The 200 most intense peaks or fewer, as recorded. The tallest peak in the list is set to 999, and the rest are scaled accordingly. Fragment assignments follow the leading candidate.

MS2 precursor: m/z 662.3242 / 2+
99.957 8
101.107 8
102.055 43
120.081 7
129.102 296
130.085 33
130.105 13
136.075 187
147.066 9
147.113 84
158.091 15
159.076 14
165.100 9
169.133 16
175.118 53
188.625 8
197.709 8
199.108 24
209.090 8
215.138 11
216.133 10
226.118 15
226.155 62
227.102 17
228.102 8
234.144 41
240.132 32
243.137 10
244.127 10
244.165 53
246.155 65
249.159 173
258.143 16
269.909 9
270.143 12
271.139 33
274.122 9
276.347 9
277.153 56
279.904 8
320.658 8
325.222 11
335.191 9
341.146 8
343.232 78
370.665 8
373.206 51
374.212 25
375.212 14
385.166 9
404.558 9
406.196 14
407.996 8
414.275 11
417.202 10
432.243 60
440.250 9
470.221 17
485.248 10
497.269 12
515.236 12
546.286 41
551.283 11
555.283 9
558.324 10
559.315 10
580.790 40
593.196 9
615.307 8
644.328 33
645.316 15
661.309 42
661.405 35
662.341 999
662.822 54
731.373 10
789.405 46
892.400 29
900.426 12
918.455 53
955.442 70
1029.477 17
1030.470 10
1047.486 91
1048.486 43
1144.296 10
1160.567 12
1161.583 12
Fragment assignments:
101.107 imm K
102.055 imm E
129.102 y1-H2O
130.085 y1-NH3
130.105 y1-H2O isotope
136.075 imm Y
147.113 y1
199.108 PT internal
216.133 y2-H2O
234.144 y2
240.132 EK-H2O internal
244.127 KD internal
249.159 a2
258.143 EK internal
277.153 b2
335.191 y3
406.196 b3
432.243 y4
515.236 y9-H2O(2+)
546.286 y5
580.790 y10(2+)
645.316 b5-H2O
789.405 y7
892.400 b7
900.426 y8-H2O
918.455 y8
1029.477 y9-H2O
1047.486 y9
1048.486 y9 isotope
1160.567 y10
Putative peptide: YLEEKDNPTSK, almost certain
Chemical formula: C57H90N14O22; Error: -1.2 ppm; Share of listed intensity explained: 42%; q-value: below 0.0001; From protein: Vitellogenin (MEDL_8662, A0A8S3QDI8); Order taken from the database: K5-D6

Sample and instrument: Origin (species): Mytilus edulis. The sample: material: digestive gland mitochondria; extract: phosphoprotein enrichment; treatment: hypoxia-reoxygenation (10 min anoxia, 15 min reoxygenation). The protease used was trypsin. Data were collected on Q Exactive.